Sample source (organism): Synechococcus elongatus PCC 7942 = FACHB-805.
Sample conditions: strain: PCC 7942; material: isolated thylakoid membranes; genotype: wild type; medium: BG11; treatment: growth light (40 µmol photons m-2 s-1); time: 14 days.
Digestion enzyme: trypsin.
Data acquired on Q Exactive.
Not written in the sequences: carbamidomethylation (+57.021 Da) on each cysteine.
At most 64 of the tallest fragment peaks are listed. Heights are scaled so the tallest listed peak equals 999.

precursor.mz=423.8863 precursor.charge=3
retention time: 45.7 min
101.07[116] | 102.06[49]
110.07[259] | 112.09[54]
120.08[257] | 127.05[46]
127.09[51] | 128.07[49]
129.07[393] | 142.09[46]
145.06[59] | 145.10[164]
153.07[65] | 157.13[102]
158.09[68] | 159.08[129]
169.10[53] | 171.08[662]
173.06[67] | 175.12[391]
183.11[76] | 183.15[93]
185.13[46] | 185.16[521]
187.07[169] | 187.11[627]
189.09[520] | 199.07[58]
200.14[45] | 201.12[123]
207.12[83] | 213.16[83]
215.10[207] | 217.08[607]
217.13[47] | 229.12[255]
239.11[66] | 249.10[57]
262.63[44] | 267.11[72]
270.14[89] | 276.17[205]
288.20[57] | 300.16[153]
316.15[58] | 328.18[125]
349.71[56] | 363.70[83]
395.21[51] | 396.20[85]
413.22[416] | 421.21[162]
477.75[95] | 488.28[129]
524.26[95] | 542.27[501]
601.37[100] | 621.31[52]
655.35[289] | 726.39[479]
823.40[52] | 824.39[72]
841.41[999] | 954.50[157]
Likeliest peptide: TDVIDALEHTR [high]
Modifications: none; Monoisotopic mass: 1268.6361 Da; Bonds covered: 9 of 10; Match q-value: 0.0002; Observed mass: 1268.637 Da; Order not shown by the fragments: T1-D2
Peak identities: 102.06 [imm E], 110.07 [imm H], 112.09 [imm R-NH3], 157.13 [internal-AL-CO], 158.09 [y1-NH3], 159.08 [internal-DA-CO], 175.12 [y1], 185.13 [internal-AL], 185.16 [internal-VI-CO], 187.07 [internal-DA], 187.11 [internal-DV-CO], 189.09 [a2], 199.07 [b2-H2O], 201.12 [internal-ID-CO], 207.12 [y3++], 213.16 [internal-VI], 215.10 [internal-DV], 217.08 [b2], 229.12 [internal-ID], 239.11 [internal-HT], 249.10 [internal-EH-H2O], 262.63 [y4-H2O++], 267.11 [internal-EH], 276.17 [y2], 300.16 [internal-IDA], 316.15 [b3], 328.18 [y5++], 363.70 [y6++], 395.21 [y3-H2O], 396.20 [y3-NH3], 413.22 [y3], 421.21 [y7++], 477.75 [y8++], 524.26 [y4-H2O], 542.27 [y4], 655.35 [y5], 726.39 [y6], 823.40 [y7-H2O], 824.39 [y7-NH3], 841.41 [y7], 954.50 [y8]